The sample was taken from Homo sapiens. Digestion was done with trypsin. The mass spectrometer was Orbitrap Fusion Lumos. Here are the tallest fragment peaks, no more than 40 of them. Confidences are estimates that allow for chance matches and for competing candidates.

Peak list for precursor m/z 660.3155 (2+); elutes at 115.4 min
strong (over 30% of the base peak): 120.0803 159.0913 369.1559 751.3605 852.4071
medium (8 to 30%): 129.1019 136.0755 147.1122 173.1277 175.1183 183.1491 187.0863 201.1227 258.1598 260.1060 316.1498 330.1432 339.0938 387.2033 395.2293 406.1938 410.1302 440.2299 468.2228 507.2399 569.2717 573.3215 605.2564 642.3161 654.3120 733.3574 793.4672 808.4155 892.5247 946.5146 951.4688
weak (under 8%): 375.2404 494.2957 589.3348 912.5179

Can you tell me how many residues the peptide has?
It has 12 residues.

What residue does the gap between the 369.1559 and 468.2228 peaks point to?
The distance between the peaks is 99.0669, which fits the residue mass of valine (V), 99.0684.

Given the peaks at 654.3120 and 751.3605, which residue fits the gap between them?
Taking the difference yields 97.0485, in agreement with proline (P), residue mass 97.0528.

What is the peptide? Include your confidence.
(pyro)-QAWVTPFTSGDK, high, 99%

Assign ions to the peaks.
[(120.08, "Imm-F"), (129.10, "y1-H2O"), (147.11, "y1"), (159.09, "Imm-W"), (173.13, "int VT-CO"), (201.12, "int VT"), (369.16, "b3"), (387.20, "int WVT"), (406.19, "y4"), (440.23, "a4"), (468.22, "b4"), (507.24, "y5"), (569.27, "b5"), (605.26, "int PFTSGD"), (654.31, "y6"), (733.36, "y7-H2O"), (751.36, "y7"), (852.41, "y8"), (951.47, "y9")]

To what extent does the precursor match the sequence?
Using the theoretical m/z of 660.3170, one obtains an error of -2.2 ppm.

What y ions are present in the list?
y1, y4, y5, y6, y7, y8 and y9.

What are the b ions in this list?
b3, b4 and b5.

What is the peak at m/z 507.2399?
You are looking at y5 at m/z 507.2399, which corresponds to the last 5 residues (TSGDK), charge 1+.